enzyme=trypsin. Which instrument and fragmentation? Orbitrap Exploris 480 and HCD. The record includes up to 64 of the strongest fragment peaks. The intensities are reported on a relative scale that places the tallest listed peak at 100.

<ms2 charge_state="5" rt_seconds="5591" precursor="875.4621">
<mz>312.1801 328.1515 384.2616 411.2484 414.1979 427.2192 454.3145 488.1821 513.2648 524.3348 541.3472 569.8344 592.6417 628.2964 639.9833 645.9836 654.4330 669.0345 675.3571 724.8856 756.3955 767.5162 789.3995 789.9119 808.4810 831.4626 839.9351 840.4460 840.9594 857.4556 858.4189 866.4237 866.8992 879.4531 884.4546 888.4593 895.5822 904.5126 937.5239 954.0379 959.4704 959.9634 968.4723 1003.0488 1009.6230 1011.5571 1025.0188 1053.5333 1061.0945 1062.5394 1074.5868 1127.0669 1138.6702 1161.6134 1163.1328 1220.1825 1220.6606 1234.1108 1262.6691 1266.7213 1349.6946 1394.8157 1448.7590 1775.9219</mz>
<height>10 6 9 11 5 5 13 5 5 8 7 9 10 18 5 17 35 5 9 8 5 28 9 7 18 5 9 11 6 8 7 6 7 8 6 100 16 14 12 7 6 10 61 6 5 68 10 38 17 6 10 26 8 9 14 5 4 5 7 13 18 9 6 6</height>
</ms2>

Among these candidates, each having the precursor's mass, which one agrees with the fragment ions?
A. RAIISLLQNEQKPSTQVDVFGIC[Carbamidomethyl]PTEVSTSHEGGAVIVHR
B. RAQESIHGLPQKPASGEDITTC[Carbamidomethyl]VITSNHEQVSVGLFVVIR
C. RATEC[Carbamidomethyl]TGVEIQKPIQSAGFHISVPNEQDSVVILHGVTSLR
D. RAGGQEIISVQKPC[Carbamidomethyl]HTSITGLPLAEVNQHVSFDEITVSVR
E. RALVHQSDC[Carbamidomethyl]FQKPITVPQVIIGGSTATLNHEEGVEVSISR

Option A: RAIISLLQNEQKPSTQVDVFGIC[Carbamidomethyl]PTEVSTSHEGGAVIVHR.

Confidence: confident
Assignments:
- y2, 312.1801
- y3, 411.2484
- y4, 524.3348
- y8, 808.4810
- y9, 937.5239
- y10, 1074.5868
- y11, 1161.6134
- y12, 1262.6691
- y13, 1349.6946
- y13(2+), 675.3571
- y14, 1448.7590
- y14(2+), 724.8856
- y15(2+), 789.3995
- y16(2+), 839.9351
- y17, 1775.9219
- y17(2+), 888.4593
- y17(3+), 592.6417
- y18(2+), 968.4723
- y18(3+), 645.9836
- y19(2+), 1025.0188
- y20(2+), 1053.5333
- y21(2+), 1127.0669
- y23(2+), 1234.1108
- b4, 454.3145
- b5, 541.3472
- b6, 654.4330
- b7, 767.5162
- b7(2+), 384.2616
- b8, 895.5822
- b9, 1009.6230
- b10, 1138.6702
- b10(2+), 569.8344
- b11, 1266.7213
- b12, 1394.8157
- b16(2+), 904.5126
- b17(2+), 954.0379
- b18(2+), 1011.5571
- b19(2+), 1061.0945
- b21(2+), 1163.1328
- y17-H2O(2+), 879.4531
- y18-H2O(2+), 959.4704
- y18-NH3(2+), 959.9634
- b15-H2O(2+), 831.4626
- b18-NH3(2+), 1003.0488
- int. PTE, 328.1515
- int. PSTQ, 414.1979
- int. PTEV, 427.2192
- int. C[Carbamidomethyl]PTE, 488.1821
- int. PSTQVD, 628.2964